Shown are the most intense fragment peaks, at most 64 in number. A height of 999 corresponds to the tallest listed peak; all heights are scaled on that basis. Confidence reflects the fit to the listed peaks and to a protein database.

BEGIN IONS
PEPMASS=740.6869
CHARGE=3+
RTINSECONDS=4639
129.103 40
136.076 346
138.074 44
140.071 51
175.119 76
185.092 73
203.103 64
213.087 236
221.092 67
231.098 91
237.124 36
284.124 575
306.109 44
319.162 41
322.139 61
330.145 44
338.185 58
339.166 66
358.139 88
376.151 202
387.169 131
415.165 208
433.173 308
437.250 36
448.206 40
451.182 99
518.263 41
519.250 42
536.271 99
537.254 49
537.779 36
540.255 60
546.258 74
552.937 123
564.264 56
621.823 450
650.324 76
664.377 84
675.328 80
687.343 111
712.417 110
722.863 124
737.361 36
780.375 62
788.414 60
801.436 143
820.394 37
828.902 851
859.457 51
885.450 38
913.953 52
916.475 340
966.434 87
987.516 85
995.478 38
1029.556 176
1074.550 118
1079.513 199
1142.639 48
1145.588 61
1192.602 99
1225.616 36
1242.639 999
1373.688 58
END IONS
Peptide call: ETYGLPDAMPASWHNLVYR (confidence 90%)
Modifications: none
Chemical formula: C101H146N26O29S
Mass error: -3.6 ppm
Bonds covered: 16 of 18
From protein: Sphingomyelin phosphodiesterase (Smpd1, Q04519)
Protein positions: 539-557
Species: Mus musculus
Precursor neutral mass: 2219.039 Da
Fragment ions: 175.12 = y1 +R; 338.19 = y2 +Y; 437.25 = y3 +V; 664.38 = y5 +NL; 801.44 = y6 +H; 987.52 = y7 +W; 1074.55 = y8 +S; 537.78 = y8^2; 1145.59 = y9 +A; 1242.64 = y10 +P; 621.82 = y10^2; 1373.69 = y11 +M; 687.34 = y11^2; 722.86 = y12^2 +A; 780.38 = y13^2 +D; 828.90 = y14^2 +P; 885.45 = y15^2 +L; 913.95 = y16^2 +G; 995.48 = y17^2 +Y; 231.10 = b2 +ET; 451.18 = b4 +YG; 564.26 = b5 +L; 1225.62 = y10-NH3; 820.39 = y14-NH3^2; 213.09 = b2-H2O; 376.15 = b3-H2O; 433.17 = b4-H2O; 546.26 = b5-H2O; 203.10 = a2; 536.27 = a5; 221.09 = YG internal; 284.12 = PDA internal; 322.14 = TYG internal; 387.17 = MPAS internal; 415.17 = PDAM internal; 136.08 = imm Y

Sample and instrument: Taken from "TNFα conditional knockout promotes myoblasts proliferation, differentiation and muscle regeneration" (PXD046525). The sample analysed here came from Mus musculus. Sample conditions: material: primary myoblasts; genotype: floxed control (Tnf flox); time: 2 days differentiation; extract: cytoplasmic protein fraction. The digesting enzyme was trypsin. Instrument: Orbitrap Exploris 480 (fragmentation by HCD).